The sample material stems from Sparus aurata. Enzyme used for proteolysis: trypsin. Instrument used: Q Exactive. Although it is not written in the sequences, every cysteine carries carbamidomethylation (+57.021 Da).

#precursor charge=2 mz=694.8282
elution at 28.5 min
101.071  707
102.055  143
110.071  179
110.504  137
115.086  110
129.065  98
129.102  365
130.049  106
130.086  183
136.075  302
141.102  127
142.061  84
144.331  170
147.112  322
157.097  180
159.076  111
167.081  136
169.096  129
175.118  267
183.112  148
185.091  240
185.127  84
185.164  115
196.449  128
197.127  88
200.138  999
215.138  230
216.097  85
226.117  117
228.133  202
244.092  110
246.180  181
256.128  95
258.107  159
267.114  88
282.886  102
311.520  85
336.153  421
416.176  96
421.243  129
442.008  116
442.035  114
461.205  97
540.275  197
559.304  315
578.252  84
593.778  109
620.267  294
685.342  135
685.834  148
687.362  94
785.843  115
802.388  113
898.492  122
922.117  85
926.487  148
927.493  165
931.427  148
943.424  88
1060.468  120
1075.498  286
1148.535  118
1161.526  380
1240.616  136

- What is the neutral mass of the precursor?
  1387.642 Da = 2 × (m/z − 1.00728).

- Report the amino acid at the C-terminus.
  That is lysine (K).

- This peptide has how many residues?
  The peptide is 12 residues long.

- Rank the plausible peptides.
  NITEEDQPESVK - 99%

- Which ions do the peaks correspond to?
  immonium Q 101.071, immonium E 102.055, y(1)-H2O 129.102, y(1)-NH3 130.086, y(1) 147.112, a(2) 200.138, b(2) 228.133, y(2) 246.180, y(5) 559.304, y(6) 687.362, y(7) 802.388, y(8) 931.427, y(9) 1060.468, y(10) 1161.526